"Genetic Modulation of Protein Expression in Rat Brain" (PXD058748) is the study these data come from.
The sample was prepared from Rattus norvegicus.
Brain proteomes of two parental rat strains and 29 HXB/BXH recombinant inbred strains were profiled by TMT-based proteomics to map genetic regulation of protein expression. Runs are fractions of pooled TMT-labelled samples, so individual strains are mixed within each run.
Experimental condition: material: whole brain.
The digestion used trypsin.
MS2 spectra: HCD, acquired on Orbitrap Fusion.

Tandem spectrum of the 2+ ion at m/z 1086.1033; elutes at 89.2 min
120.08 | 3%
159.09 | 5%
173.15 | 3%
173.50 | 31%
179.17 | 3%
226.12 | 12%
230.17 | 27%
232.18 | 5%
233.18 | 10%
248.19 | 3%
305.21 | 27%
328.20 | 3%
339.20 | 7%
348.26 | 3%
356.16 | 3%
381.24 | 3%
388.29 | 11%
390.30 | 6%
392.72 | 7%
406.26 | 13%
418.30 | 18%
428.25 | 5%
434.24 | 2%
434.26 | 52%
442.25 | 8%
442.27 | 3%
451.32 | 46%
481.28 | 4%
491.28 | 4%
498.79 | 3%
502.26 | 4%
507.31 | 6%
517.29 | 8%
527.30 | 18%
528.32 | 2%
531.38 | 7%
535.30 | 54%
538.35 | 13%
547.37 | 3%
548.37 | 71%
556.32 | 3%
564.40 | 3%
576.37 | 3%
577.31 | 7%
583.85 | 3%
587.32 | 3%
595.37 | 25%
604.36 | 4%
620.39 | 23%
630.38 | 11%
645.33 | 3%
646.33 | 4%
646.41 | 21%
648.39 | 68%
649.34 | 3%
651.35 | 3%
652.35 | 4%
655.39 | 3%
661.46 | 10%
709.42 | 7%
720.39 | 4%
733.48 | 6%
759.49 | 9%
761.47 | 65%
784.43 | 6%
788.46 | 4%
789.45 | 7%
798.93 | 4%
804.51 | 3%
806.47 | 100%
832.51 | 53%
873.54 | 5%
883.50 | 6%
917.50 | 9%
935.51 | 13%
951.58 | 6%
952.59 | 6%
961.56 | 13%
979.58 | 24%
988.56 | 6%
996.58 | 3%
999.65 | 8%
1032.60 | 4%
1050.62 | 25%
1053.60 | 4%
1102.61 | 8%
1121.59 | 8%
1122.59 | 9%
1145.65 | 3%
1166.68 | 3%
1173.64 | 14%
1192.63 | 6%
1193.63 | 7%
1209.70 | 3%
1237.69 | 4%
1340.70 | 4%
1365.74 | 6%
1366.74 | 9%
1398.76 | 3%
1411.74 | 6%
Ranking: {"[TMTpro]-ETIIAFAWEPNGSK[TMTpro]": "99%"}
PTMs: a TMTpro tag on the N-terminus and a TMTpro tag on K14
Elemental formula: C88[13C]14H157N19[15N]4O28
Calculated monoisotopic mass: 2170.1920 Da
Precursor error: +0.0 ppm
Explained intensity: 62%
Backbone bonds with an ion: 13 of 13
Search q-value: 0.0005
Peak assignments:
| m/z | ion |
|---|---|
| 120.08 | immonium F |
| 159.09 | immonium W |
| 305.21 | cleaved tag |
| 356.16 | internal PNGS |
| 406.26 | a1 |
| 434.26 | b1 |
| 451.32 | y1 |
| 507.31 | a2 |
| 517.29 | b2-H2O |
| 535.30 | b2 |
| 538.35 | y2 |
| 595.37 | y3 |
| 620.39 | a3 |
| 630.38 | b3-H2O |
| 648.39 | b3 |
| 709.42 | y4 |
| 733.48 | a4 |
| 761.47 | b4 |
| 788.46 | y5-H2O |
| 789.45 | y5-NH3 |
| 804.51 | a5 |
| 806.47 | y5 |
| 832.51 | b5 |
| 917.50 | y6-H2O |
| 935.51 | y6 |
| 951.58 | a6 |
| 952.59 | a6 M+1 |
| 961.56 | b6-H2O |
| 979.58 | b6 |
| 1032.60 | b7-H2O |
| 1050.62 | b7 |
| 1121.59 | y7 |
| 1122.59 | y7 M+1 |
| 1192.63 | y8 |
| 1193.63 | y8 M+1 |
| 1365.74 | b9 |
| 1366.74 | b9 M+1 |
Probably mixed in: [TMTpro]-HNVEVLGILSDDVETDSVAPGENLK[TMTpro] (3+), giving b2 556.32, y2 564.40, b3 655.39, b4 784.43, b5 883.50, b6 996.58, b7 1053.60, b8 1166.68